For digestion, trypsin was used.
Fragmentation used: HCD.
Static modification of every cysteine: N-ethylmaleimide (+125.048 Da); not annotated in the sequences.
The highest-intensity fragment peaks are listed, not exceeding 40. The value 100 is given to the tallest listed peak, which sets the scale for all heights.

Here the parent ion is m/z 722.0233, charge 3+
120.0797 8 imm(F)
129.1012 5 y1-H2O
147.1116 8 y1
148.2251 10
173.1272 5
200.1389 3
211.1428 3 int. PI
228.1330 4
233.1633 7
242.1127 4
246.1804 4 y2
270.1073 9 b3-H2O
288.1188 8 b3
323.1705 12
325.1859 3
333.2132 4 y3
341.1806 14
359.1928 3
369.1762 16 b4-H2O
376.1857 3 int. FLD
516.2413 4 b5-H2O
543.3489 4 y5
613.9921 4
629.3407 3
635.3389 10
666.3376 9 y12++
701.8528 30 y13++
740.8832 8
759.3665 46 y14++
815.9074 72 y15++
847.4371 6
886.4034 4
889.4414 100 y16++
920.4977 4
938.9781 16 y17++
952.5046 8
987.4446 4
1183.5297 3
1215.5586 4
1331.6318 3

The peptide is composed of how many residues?
Its length is 20 residues.

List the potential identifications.
1. EGTVFLDAGEEGMREPISVK | 99%

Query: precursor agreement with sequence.
Calc. m/z 722.0245, error -1.7 ppm.